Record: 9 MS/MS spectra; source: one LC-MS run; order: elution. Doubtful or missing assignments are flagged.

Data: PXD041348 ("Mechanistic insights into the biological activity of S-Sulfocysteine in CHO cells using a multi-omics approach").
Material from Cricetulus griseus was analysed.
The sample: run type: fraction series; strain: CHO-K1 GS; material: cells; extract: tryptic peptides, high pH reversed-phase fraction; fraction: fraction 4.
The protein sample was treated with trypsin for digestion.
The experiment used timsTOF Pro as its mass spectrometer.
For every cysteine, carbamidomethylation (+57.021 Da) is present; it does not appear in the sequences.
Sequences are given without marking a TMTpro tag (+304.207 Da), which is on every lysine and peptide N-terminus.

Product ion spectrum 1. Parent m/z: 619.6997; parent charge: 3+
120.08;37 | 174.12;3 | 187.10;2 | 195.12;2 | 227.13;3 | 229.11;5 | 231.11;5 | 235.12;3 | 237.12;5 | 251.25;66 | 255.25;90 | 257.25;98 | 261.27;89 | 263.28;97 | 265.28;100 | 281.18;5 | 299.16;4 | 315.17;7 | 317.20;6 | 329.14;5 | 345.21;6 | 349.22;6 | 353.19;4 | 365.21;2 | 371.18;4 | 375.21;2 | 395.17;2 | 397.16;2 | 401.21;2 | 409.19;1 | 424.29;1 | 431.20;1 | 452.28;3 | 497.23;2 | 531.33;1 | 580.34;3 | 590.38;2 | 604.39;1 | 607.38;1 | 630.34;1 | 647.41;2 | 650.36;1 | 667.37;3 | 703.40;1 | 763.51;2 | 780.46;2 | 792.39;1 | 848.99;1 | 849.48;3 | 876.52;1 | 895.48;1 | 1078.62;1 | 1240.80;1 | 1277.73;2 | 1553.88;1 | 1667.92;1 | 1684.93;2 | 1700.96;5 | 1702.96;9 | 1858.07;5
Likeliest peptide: FQSLNAEVGKR
Posterior probability: 0.90
Could also be: nothing close
Modifications: only the fixed ones
Mass error: +0.4 ppm
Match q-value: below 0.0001
Taxon: Cricetulus griseus
Observed mass: 1856.077 Da
Fragment ions: 120.08 is imm(F), 452.28 is b1, 580.34 is b2, 647.41 is y3-NH3, 667.37 is b3, 703.40 is y10 2+, 763.51 is y4, 780.46 is b4, 1277.73 is y9

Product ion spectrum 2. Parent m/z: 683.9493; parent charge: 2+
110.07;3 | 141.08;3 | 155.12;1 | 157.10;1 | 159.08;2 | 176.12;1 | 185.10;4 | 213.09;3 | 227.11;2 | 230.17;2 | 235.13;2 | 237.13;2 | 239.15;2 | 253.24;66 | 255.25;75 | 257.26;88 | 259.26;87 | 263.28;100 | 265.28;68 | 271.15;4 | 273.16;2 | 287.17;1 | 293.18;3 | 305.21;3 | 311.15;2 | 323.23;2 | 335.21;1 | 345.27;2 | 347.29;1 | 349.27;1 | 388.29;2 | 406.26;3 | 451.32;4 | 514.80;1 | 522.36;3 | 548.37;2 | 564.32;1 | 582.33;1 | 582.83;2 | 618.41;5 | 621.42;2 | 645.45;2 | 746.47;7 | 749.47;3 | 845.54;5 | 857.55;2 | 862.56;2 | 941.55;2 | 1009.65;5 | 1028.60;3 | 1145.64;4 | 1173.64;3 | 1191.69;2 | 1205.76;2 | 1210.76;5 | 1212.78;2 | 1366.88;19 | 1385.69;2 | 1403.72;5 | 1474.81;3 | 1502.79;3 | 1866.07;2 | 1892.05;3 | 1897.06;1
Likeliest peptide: TVIQVAK
Posterior probability: 0.90
Could also be: nothing close
Modifications: only the fixed ones
Mass error: -0.0 ppm
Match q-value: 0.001
Observed mass: 1365.884 Da
Fragment ions: 305.21 is whole tag, 406.26 is b1, 451.32 is y1, 522.36 is y2, 618.41 is b3, 621.42 is y3, 746.47 is b4, 749.47 is y4, 845.54 is b5, 862.56 is y5, 1366.88 is p

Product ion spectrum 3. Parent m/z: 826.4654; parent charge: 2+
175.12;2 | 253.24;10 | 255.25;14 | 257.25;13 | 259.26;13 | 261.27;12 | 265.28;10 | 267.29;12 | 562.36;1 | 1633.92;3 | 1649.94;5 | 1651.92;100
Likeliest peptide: SAVTSGVQSVLGSR
Posterior probability: 0.60
Could also be: anything else (prob. 0.40)
Observed mass: 1650.916 Da
Fragment ions: 175.12 is y1, 562.36 is b3, 1651.92 is p

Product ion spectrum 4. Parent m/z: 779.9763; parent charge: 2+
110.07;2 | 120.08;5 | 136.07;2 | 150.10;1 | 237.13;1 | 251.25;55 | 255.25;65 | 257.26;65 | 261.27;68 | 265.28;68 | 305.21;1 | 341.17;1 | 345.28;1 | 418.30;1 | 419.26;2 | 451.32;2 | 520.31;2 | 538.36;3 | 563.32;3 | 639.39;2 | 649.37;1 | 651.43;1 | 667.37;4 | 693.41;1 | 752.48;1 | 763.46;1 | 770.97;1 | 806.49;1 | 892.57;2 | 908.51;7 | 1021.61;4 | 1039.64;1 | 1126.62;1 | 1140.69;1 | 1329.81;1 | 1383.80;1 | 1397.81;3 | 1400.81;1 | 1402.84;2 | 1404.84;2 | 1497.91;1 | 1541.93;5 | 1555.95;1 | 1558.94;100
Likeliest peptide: NTFLQISK
Posterior probability: 0.90
Could also be: nothing close
Modifications: only the fixed ones
Mass error: +0.3 ppm
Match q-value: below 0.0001
Observed mass: 1557.938 Da
Fragment ions: 120.08 is imm(F), 305.21 is whole tag, 419.26 is b1, 451.32 is y1, 520.31 is b2, 538.36 is y2, 639.39 is a3, 649.37 is b3-H2O, 651.43 is y3, 667.37 is b3, 770.97 is p-H2O 2+, 892.57 is y5, 908.51 is b5, 1021.61 is b6, 1039.64 is y6, 1140.69 is y7, 1558.94 is p

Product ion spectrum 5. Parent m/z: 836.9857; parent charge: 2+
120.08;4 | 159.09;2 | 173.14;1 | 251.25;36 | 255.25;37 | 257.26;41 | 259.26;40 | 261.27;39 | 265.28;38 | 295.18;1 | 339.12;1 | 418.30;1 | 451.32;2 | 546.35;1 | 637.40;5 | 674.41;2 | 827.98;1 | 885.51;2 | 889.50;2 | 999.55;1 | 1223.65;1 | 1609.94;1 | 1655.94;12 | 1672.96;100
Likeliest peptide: LQQNTFWK
Posterior probability: 0.90
Could also be: nothing close
Modifications: only the fixed ones
Mass error: -1.5 ppm
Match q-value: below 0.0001
Observed mass: 1671.957 Da
Fragment ions: 120.08 is imm(F), 159.09 is imm(W), 418.30 is b1, 451.32 is y1, 546.35 is b2, 637.40 is y2, 674.41 is b3, 827.98 is p-H2O 2+, 885.51 is y4, 889.50 is b5, 999.55 is y5, 1672.96 is p

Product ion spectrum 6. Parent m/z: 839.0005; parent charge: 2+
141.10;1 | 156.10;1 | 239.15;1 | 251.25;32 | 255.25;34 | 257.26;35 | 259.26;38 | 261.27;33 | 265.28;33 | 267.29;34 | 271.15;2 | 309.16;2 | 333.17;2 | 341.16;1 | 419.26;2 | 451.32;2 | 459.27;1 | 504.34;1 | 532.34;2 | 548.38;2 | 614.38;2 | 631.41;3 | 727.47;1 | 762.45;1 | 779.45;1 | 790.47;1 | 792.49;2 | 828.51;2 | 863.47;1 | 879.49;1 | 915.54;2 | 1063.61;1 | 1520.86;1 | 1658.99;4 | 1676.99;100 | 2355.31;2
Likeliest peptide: NLVMSTLYK
Posterior probability: 0.90
Could also be: nothing close
Modifications: only the fixed ones
Mass error: +2.2 ppm
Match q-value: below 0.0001
Observed mass: 1675.986 Da
Fragment ions: 419.26 is b1, 451.32 is y1, 504.34 is a2, 532.34 is b2, 614.38 is y2, 631.41 is b3, 727.47 is y3, 762.45 is b4, 828.51 is y4, 915.54 is y5, 1063.61 is b7, 1676.99 is p

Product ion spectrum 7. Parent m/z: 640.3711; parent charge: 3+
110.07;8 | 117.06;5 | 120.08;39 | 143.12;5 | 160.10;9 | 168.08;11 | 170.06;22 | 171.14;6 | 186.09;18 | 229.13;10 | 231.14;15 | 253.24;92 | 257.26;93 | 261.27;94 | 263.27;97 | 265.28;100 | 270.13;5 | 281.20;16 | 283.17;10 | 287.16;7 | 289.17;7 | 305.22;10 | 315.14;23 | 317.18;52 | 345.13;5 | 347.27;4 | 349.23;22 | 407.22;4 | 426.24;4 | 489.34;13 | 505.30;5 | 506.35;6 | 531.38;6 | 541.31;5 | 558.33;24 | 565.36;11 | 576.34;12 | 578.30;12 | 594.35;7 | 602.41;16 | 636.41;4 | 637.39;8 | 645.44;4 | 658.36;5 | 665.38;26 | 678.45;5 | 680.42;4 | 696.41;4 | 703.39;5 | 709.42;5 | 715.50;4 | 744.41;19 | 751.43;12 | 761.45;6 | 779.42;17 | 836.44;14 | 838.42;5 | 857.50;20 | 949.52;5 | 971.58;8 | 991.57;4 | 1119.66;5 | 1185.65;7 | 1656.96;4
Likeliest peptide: TSTANGLLLWQGVVR
Posterior probability: 0.90
Could also be: nothing close
Modifications: only the fixed ones
Mass error: -2.4 ppm
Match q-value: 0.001
Taxon: Cricetulus griseus
Observed mass: 1918.091 Da
Fragment ions: 541.31 is y5-NH3, 558.33 is y5, 576.34 is b3-H2O, 594.35 is b3, 637.39 is a4, 665.38 is b4, 744.41 is y6, 751.43 is a5, 779.42 is b5, 836.44 is b6, 857.50 is y7, 949.52 is b7

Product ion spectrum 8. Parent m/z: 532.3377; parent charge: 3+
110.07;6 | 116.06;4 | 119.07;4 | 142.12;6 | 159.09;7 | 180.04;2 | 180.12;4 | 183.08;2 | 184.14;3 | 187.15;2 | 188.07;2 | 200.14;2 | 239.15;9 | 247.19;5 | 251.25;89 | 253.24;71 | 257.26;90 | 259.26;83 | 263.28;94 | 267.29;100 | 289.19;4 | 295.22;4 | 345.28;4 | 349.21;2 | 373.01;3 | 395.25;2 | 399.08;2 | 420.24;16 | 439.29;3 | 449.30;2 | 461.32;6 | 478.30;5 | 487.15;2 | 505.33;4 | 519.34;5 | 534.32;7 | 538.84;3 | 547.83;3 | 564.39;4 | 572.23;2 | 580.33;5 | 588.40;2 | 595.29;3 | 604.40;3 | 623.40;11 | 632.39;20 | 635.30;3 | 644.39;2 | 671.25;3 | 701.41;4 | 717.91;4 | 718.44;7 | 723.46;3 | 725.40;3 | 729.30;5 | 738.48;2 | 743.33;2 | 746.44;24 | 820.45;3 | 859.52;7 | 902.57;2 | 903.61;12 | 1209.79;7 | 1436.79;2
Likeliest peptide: DIVNLLTAK
Posterior probability: 0.90
Could also be: nothing close
Modifications: only the fixed ones
Mass error: -2.4 ppm
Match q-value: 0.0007
Taxon: Cricetulus griseus
Observed mass: 1593.991 Da
Fragment ions: 420.24 is b1, 505.33 is a2, 588.40 is y8 2+, 604.40 is a3, 623.40 is y3, 632.39 is b3, 746.44 is b4, 859.52 is b5

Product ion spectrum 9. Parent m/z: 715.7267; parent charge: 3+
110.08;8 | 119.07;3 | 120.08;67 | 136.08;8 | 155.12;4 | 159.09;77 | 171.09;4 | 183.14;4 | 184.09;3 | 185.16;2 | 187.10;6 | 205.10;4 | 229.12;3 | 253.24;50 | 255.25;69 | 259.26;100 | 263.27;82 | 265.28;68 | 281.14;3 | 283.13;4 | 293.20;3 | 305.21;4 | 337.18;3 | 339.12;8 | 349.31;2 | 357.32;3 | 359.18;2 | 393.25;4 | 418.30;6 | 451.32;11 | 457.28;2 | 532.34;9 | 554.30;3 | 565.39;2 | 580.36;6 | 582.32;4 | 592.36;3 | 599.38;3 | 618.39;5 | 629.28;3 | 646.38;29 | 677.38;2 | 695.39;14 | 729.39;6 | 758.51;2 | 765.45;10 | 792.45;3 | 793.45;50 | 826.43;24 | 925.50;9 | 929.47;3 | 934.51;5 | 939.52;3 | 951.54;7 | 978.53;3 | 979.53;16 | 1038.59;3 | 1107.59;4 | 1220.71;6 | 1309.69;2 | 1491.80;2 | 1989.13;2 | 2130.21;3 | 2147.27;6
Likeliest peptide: LNNFWQLVMDEK
Posterior probability: 0.99
Could also be: nothing close
Modifications: only the fixed ones
Mass error: -0.1 ppm
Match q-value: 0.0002
Observed mass: 2144.158 Da
Fragment ions: 120.08 is imm(F), 159.09 is imm(W), 305.21 is whole tag, 418.30 is b1, 451.32 is y1, 532.34 is b2, 580.36 is y2, 618.39 is a3, 646.38 is b3, 677.38 is y3-H2O, 695.39 is y3, 765.45 is a4, 793.45 is b4, 826.43 is y4, 925.50 is y5, 951.54 is a5, 979.53 is b5, 1038.59 is y6, 1107.59 is b6